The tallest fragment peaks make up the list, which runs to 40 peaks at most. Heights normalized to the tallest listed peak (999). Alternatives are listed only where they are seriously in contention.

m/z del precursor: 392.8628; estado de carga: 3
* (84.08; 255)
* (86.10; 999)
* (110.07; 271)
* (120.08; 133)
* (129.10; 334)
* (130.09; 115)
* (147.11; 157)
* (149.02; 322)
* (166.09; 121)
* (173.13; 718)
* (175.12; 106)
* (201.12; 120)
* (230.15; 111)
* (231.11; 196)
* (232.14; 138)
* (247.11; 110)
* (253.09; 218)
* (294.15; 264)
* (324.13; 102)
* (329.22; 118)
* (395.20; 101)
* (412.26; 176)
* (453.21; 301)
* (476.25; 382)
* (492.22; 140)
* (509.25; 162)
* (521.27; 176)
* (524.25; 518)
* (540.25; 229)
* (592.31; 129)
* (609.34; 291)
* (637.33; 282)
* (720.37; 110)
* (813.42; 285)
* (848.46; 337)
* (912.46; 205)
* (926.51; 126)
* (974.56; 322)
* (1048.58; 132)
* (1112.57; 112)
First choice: SLHDALM[Oxidation]VM[Oxidation]K
Confidence: secure, 99%
Elemental formula: C49H85N13O16S2 | Mass error: -1.1 ppm | Explained intensity: 66% | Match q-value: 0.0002 | From protein: Archaeal thermosome (ths5, A0A060HJE7) | Position in protein: 395-404 | Organism: Nitrososphaera viennensis | Stretches of unproven order: S1-L2, H3-D4, M7-V8
Interpreted peaks:
* (84.08; 255) immonium K-NH3
* (86.10; 999) immonium L/I
* (110.07; 271) immonium H
* (120.08; 133) unassigned
* (129.10; 334) y1-H2O
* (130.09; 115) y1-NH3
* (147.11; 157) y1
* (149.02; 322) unassigned
* (166.09; 121) unassigned
* (173.13; 718) a2
* (175.12; 106) unassigned
* (201.12; 120) b2
* (230.15; 111) y2-CH4SO
* (231.11; 196) unassigned
* (232.14; 138) unassigned
* (247.11; 110) internal M[Oxidation]V
* (253.09; 218) internal HD
* (294.15; 264) y2
* (324.13; 102) internal HDA
* (329.22; 118) y3-CH4SO
* (395.20; 101) unassigned
* (412.26; 176) unassigned
* (453.21; 301) b4
* (476.25; 382) y4-CH4SO
* (492.22; 140) unassigned
* (509.25; 162) unassigned
* (521.27; 176) unassigned
* (524.25; 518) b5
* (540.25; 229) y4
* (592.31; 129) unassigned
* (609.34; 291) a6
* (637.33; 282) b6
* (720.37; 110) b7-CH4SO
* (813.42; 285) unassigned
* (848.46; 337) unassigned
* (912.46; 205) y8-CH4SO
* (926.51; 126) unassigned
* (974.56; 322) unassigned
* (1048.58; 132) unassigned
* (1112.57; 112) unassigned

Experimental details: organism=Nitrososphaera viennensis EN76. Sample conditions: strain: EN76; material: membrane fraction; medium: freshwater medium with ammonium chloride and pyruvate; setting: continuous bioreactor culture; extract: n-dodecyl-beta-D-maltoside solubilised membrane proteins, gel bands. The proteins underwent trypsin digestion. Spectrometer: Q Exactive HF. Fragment m/z values are singly charged equivalents where a charge could be assigned, and as recorded otherwise.